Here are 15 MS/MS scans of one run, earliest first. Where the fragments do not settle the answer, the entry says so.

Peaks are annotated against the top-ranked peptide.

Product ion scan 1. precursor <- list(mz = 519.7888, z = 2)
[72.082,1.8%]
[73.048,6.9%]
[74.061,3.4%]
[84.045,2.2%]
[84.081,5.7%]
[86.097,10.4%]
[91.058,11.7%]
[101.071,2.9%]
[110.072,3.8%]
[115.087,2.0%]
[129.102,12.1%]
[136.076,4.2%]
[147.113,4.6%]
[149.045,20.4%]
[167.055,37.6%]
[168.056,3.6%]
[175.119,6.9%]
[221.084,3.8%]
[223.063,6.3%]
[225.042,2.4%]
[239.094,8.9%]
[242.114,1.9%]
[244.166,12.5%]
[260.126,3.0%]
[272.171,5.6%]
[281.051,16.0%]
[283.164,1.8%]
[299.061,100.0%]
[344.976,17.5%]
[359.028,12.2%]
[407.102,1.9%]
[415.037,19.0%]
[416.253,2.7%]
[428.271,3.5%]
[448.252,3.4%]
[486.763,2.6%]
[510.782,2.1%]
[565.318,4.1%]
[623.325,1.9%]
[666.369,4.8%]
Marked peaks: 175.12: y1 +R, 272.17: y2 +P, 565.32: y5 +HGV, 283.16: y5²⁺, 666.37: y6 +T, 260.13: b3 +TGT, 242.11: b3-H2O, 74.06: a1, 510.78: prec-H2O²⁺, 72.08: immonium V, 86.10: immonium L/I, 110.07: immonium H
Match: TGTITHGVPR
Posterior probability: 0.90

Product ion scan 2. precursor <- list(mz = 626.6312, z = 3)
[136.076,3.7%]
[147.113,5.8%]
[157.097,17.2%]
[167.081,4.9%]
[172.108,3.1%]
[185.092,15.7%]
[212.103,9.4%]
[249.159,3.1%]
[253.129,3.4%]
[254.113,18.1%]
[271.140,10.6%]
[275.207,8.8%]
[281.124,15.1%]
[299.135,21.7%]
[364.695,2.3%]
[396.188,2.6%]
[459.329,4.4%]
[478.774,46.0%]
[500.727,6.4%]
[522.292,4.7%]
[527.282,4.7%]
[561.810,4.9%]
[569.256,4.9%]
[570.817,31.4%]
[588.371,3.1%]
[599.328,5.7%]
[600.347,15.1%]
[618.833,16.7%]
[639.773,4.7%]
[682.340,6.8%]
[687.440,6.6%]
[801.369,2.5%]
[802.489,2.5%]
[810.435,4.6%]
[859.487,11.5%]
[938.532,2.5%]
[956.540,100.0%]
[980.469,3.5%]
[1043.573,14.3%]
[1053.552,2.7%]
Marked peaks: 600.35: y5, 801.37: y13²⁺, 500.73: b8²⁺, 639.77: b10²⁺ +YD, 249.16: a2, 136.08: immonium Y
Match: LYARDHEDYDPQTVR
Posterior probability: 0.60

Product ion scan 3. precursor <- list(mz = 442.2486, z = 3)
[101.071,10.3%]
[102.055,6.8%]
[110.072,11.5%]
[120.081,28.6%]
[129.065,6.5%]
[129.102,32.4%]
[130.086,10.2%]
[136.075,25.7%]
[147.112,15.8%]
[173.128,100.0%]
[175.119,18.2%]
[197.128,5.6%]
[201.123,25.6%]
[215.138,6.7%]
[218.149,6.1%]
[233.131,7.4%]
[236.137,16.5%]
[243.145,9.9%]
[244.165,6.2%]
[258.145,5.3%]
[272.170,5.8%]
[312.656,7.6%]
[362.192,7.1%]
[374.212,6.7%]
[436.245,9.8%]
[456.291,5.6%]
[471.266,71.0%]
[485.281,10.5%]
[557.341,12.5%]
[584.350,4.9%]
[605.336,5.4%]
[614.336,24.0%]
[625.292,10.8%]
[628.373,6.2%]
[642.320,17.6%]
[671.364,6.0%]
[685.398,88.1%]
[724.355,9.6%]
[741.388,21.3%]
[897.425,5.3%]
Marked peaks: 175.12: y1 +R, 374.21: y3 +QA, 471.27: y4 +P, 236.14: y4²⁺, 584.35: y5 +L, 642.32: b5, 741.39: b6 +V, 625.29: b5-NH3, 312.66: b5-H2O²⁺, 724.36: b6-NH3, 362.19: b6-H2O²⁺, 101.07: a1, 436.25: prec-H2O³⁺, 102.06: immonium E
Match: QERVEVLPQAR
Posterior probability: 0.99

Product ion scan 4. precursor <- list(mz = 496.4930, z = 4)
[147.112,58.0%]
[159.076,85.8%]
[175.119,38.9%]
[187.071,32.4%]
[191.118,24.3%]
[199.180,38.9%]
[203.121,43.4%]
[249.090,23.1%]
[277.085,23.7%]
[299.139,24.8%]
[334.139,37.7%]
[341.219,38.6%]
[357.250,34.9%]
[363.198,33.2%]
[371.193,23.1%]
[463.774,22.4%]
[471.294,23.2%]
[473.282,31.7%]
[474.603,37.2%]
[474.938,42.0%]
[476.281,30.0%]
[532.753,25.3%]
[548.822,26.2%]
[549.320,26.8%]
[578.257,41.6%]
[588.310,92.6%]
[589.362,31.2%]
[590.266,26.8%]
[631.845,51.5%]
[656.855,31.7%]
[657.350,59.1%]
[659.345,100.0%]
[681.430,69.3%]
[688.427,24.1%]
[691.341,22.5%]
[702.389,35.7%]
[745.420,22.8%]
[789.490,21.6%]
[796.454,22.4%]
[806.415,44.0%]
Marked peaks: 147.11: y1 +K, 532.75: y9²⁺, 590.27: y10²⁺ +D, 578.26: b4, 691.34: b5 +I
Match: RYEEILDAREEEMTAK
Posterior probability: 0.90
Looks chimeric with: M(+15.99)EIATKDPLNPIK/3 at m/z 495.94, with 277.09: b2, 357.25: y3, 471.29: y4, 681.43: y6, 796.45: y7

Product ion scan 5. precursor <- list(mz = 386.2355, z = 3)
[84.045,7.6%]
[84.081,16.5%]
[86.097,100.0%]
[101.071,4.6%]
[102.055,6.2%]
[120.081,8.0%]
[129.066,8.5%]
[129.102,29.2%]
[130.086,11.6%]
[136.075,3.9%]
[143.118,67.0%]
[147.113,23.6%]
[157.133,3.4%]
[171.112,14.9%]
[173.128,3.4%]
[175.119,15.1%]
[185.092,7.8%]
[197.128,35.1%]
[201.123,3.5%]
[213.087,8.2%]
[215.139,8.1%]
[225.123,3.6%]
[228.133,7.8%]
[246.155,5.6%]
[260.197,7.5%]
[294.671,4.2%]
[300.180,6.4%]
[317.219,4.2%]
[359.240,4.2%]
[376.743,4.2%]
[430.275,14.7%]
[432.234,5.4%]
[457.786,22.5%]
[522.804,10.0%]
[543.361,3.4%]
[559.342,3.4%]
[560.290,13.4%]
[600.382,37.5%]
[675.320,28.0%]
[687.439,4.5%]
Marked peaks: 147.11: y1 +K, 260.20: y2 +I, 317.22: y3 +G, 559.34: y5 +EL, 687.44: y6 +K, 457.79: y9²⁺ +GGI, 129.10: y1-H2O, 130.09: y1-NH3, 225.12: b2-H2O, 102.06: a1, 215.14: a2, 84.05: immonium E-H2O, 84.08: immonium K-NH3, 86.10: immonium L/I
Match: EIGGIKELGIK
Posterior probability: 0.99
Looks chimeric with: GIGLAIAR/2 at m/z 385.75, with 171.11: b2, 175.12: y1, 228.13: b3, 246.16: y2, 359.24: y3, 430.28: y4, 543.36: y5, 600.38: y6

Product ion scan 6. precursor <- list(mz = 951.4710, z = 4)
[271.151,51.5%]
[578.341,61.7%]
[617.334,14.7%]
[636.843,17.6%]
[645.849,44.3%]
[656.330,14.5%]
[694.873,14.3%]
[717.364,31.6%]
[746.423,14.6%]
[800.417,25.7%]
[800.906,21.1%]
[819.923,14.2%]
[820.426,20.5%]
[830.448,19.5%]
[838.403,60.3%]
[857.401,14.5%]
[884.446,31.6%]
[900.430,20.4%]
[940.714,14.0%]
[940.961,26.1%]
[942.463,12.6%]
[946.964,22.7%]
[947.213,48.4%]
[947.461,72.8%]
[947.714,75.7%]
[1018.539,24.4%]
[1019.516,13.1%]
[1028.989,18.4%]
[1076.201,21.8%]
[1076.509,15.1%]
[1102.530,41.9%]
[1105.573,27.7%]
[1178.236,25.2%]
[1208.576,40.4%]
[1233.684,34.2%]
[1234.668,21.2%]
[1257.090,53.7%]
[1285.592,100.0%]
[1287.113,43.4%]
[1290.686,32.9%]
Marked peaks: 717.36: y9, 830.45: y10 +L, 819.92: y17²⁺, 884.45: y18²⁺ +E, 1028.99: y21²⁺ +SSD, 1102.53: y22²⁺ +F, 1208.58: y24²⁺ +PD, 1257.09: y25²⁺ +P, 838.40: y25³⁺, 1285.59: y26²⁺ +G, 857.40: y26³⁺, 1178.24: y36³⁺, 271.15: b2 +NR, 578.34: b5 +PPL, 746.42: b7 +PA, 1018.54: b10 +GTN, 1105.57: b11 +S, 1233.68: b12 +K, 617.33: b12²⁺, 1290.69: b13 +G, 645.85: b13²⁺, 800.42: b16²⁺ +PPD, 636.84: b13-H2O²⁺, 946.96: prec-H2O⁴⁺, 947.21: prec-NH3⁴⁺, 820.43: y17²⁺ iso1, 947.46: prec-NH3⁴⁺ iso1, 947.71: prec-NH3⁴⁺ iso2
Match: NRPPLPAGTNSKGPPDFSSDEEREPTPVLGSGAAAAGR
Posterior probability: 0.90

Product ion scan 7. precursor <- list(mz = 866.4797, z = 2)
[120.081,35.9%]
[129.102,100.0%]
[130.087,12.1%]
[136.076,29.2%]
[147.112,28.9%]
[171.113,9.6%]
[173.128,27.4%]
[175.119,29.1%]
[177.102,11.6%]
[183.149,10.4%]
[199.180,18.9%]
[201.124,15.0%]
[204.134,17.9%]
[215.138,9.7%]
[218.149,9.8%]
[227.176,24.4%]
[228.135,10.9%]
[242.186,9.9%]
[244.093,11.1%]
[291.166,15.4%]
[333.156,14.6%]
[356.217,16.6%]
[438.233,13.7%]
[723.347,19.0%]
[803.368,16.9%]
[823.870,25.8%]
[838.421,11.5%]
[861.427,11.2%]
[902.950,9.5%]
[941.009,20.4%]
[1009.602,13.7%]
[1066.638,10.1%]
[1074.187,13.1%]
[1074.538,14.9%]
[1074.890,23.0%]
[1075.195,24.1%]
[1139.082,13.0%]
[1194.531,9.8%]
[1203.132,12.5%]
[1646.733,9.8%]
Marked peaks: 147.11: y1 +K, 204.13: y2 +G, 291.17: y3 +S, 438.23: y4 +F, 723.35: y7 +GPM, 1066.64: b10, 129.10: y1-H2O, 130.09: y1-NH3, 120.08: immonium F
Match: TRGQIQVILGPMFSGK
Posterior probability: 0.90

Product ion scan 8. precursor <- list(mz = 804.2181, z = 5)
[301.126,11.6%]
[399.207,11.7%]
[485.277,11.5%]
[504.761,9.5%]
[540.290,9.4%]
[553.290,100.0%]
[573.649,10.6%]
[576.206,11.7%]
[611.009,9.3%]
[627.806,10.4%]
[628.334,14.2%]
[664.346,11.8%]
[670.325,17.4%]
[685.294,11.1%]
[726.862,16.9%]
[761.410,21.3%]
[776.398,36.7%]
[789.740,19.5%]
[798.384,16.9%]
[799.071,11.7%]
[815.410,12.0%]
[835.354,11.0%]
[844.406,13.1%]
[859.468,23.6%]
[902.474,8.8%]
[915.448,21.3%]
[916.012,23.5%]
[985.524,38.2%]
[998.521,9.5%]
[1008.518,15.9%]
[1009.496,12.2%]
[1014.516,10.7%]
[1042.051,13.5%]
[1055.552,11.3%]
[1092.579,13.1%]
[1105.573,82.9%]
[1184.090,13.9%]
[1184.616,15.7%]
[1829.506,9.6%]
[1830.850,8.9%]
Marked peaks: 399.21: y3 +HSR, 685.29: y6 +NGD, 798.38: y7 +I, 1008.52: y9 +PI, 504.76: y9²⁺, 1105.57: y10 +P, 553.29: y10²⁺, 670.33: y12²⁺ +SM(+15.99), 726.86: y13²⁺ +L, 776.40: y14²⁺ +V, 301.13: b2 +HY, 664.35: b5 +LHI, 761.41: b12²⁺, 540.29: b13³⁺ +P, 859.47: b14²⁺ +V, 916.01: b15²⁺ +I, 611.01: b15³⁺, 1184.09: b20²⁺, 789.74: b20³⁺, 902.47: y17-H2O²⁺
Match: HYLHIIENKPLYPVIYDSNGVVLSM(+15.99)PPIINGDHSR
Posterior probability: 0.90

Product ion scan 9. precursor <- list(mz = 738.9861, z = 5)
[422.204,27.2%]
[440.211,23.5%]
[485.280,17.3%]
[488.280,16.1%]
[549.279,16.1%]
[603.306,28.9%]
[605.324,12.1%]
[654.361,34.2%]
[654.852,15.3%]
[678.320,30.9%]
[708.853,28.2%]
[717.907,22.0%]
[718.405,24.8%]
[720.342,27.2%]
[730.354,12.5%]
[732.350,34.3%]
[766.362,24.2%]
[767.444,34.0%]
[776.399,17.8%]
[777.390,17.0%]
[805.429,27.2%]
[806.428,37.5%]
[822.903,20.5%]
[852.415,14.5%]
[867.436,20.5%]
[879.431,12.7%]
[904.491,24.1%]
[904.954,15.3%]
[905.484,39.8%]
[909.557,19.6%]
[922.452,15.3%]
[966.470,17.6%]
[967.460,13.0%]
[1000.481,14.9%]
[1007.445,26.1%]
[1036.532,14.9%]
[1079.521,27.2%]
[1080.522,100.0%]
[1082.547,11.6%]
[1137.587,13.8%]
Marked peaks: 488.28: y4, 603.31: y5 +D, 732.35: y6 +E, 708.85: y13²⁺, 766.36: y14²⁺ +D, 822.90: y15²⁺ +I, 966.47: y17²⁺ +TW, 1079.52: y19²⁺ +PE, 1080.52: y29³⁺, 717.91: b13²⁺, 767.44: b14²⁺ +V, 718.41: b13²⁺ iso1
Match: IIPKPEFPRADGIVPETWIDGPKDTSVEDALER
Posterior probability: 0.90

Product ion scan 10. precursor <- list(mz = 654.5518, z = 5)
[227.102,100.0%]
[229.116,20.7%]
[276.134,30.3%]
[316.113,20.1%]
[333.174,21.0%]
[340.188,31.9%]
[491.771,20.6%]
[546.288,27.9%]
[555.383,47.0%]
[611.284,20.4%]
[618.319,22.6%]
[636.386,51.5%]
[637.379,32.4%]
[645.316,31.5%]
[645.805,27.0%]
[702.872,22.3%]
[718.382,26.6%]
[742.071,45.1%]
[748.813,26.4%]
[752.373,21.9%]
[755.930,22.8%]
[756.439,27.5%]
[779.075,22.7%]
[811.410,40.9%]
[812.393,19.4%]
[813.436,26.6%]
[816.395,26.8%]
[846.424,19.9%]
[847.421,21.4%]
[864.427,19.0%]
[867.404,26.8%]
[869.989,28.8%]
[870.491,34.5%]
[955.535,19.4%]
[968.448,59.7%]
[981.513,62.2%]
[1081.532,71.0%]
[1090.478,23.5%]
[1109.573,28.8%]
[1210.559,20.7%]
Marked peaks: 555.38: y5, 755.93: y13²⁺, 813.44: y14²⁺ +D, 869.99: y15²⁺ +L, 718.38: y19³⁺, 742.07: y20³⁺ +A, 618.32: b6, 846.42: b8 +LD, 847.42: b8 iso1, 870.49: y15²⁺ iso1
Match: AAFQSLLDAQADEAVLDHPDLKHIDPVVLK
Posterior probability: 0.60

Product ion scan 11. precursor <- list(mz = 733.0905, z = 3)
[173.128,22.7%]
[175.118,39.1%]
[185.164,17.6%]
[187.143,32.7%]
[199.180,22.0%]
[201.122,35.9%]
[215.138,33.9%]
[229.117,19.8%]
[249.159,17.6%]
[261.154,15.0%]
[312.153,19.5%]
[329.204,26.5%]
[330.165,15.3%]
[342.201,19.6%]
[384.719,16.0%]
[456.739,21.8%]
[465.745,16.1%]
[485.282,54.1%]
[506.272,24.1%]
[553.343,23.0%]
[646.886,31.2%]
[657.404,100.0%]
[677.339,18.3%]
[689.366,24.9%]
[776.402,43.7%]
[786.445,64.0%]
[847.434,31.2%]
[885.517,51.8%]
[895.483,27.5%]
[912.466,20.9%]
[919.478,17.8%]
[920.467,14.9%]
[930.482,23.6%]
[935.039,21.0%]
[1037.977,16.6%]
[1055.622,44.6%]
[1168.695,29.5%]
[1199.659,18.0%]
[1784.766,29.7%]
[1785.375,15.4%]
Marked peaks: 175.12: y1 +R, 657.40: y6, 329.20: y6²⁺, 786.45: y7 +E, 885.52: y8 +V, 1055.62: y10 +GL, 1168.70: y11 +L, 330.17: b3 +(+42.01)-SSL, 930.48: b9, 465.75: b9²⁺, 1199.66: b12 +VLG, 384.72: y7-H2O²⁺, 312.15: b3-H2O, 912.47: b9-H2O, 456.74: b9-H2O²⁺, 506.27: b10-H2O²⁺, 173.13: int. SL-CO, 201.12: int. SL, 229.12: int. VE, 342.20: int. LVE
Match: (+42.01)-SSLSGKVQTVLGLVEPSKLGR
Posterior probability: 0.90

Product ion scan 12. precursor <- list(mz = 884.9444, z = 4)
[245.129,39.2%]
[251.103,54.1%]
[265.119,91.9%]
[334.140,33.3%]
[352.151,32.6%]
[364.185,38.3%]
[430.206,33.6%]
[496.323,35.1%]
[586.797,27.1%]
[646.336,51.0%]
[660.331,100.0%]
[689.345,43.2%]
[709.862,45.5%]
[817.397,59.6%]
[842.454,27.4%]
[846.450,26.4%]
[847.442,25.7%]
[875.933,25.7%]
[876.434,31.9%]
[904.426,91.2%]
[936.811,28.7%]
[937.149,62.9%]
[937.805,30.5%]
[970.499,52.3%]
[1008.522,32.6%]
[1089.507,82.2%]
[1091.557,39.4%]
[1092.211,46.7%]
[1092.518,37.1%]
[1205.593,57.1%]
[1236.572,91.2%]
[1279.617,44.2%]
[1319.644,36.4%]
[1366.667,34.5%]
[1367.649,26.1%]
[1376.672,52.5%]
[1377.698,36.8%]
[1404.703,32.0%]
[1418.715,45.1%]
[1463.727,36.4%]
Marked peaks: 496.32: y4, 1279.62: y10, 1376.67: y11 +P, 1463.73: y12 +S, 1404.70: y23²⁺, 936.81: y23³⁺, 970.50: y24³⁺ +T, 1091.56: y27³⁺ +SYL, 265.12: b2 +TY, 352.15: b3 +S, 842.45: y7-NH3, 334.14: b3-H2O, 364.19: int. SYL, 937.15: y23³⁺ iso1
Match: TYSYLTPDLWKETVFTKSPYQEFTDHLVK
Posterior probability: 0.90

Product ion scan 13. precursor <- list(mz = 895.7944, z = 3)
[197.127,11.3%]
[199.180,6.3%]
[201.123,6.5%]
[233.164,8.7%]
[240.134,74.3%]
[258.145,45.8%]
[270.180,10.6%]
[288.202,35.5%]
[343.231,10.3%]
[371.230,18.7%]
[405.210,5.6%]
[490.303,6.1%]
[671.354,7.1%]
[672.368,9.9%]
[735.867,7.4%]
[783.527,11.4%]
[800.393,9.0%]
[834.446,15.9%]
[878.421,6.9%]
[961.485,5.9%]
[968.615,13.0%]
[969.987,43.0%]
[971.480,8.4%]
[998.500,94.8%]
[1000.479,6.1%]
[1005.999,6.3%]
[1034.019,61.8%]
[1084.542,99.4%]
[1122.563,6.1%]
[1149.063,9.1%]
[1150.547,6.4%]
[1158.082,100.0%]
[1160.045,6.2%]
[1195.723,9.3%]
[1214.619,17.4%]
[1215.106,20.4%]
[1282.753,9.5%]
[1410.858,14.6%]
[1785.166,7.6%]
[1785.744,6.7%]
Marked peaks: 834.45: y8, 671.35: y12²⁺, 800.39: y14²⁺ +EE, 969.99: y17²⁺ +PLE, 998.50: y18²⁺ +G, 1034.02: y19²⁺ +A, 1084.54: y20²⁺ +T, 1158.08: y21²⁺ +F, 1214.62: y22²⁺ +L, 258.15: b3 +GSL, 371.23: b4 +L, 1149.06: y21-H2O²⁺, 240.13: b3-H2O, 672.37: b7-H2O, 201.12: int. SL, 405.21: int. FSGI
Match: GSLLFTAGPLEEERFGFPAFSGISR
Posterior probability: 0.90

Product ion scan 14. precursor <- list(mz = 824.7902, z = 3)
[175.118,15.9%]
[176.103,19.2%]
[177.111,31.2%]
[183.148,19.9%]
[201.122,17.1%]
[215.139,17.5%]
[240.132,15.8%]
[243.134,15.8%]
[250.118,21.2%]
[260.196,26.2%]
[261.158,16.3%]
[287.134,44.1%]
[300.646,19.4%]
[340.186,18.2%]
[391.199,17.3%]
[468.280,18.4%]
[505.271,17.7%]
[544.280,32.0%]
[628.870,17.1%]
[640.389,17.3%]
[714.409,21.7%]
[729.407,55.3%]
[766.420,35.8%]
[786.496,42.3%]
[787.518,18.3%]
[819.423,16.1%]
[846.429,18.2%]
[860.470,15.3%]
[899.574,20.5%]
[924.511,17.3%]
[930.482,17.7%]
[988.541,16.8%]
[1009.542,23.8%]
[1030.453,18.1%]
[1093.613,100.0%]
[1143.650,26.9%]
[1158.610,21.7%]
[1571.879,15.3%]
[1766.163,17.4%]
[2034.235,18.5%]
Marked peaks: 260.20: y2 +LK, 786.50: y7, 899.57: y8 +L, 1143.65: y10 +DE, 628.87: y11²⁺ +I, 1571.88: y14 +VTD, 988.54: y17²⁺ +EKF, 1093.61: y19²⁺ +PI, 729.41: y19³⁺, 287.13: b3 +SAQ, 340.19: int. PIE, 468.28: int. PIEK, 714.41: int. PIEKFV
Match: SAQPIEKFVTDIDELGKDLLLK
Posterior probability: 0.90

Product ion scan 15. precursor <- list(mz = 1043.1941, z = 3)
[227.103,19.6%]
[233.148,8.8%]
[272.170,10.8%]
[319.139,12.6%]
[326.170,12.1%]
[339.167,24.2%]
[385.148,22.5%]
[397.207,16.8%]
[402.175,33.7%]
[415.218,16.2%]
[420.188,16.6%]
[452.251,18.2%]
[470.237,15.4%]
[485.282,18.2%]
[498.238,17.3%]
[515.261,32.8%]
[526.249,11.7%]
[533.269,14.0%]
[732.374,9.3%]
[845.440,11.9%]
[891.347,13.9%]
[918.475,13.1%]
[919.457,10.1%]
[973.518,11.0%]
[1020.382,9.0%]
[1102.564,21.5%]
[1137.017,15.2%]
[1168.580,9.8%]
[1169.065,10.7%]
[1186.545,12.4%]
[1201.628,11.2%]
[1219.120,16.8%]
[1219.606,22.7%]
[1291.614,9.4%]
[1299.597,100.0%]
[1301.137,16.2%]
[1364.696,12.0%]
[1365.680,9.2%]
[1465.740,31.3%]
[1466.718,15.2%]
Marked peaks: 918.48: y16²⁺, 1168.58: y21²⁺, 1219.12: y22²⁺ +T, 415.22: b4, 1291.61: y23-H2O²⁺, 397.21: b4-H2O
Match: SIVDLYTGNAEEDADTKTLLLNIFQDTK
Posterior probability: 0.60

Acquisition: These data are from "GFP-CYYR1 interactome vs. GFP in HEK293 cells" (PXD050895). Species sampled: Homo sapiens. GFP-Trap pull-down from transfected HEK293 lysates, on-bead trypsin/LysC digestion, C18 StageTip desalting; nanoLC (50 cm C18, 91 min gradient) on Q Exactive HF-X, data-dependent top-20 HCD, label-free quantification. The sample: strain: HEK293; material: cell lysate; extract: GFP-Trap affinity pull-down. For digestion, trypsin was used. Fragment spectra were generated by HCD and measured on Q Exactive HF-X.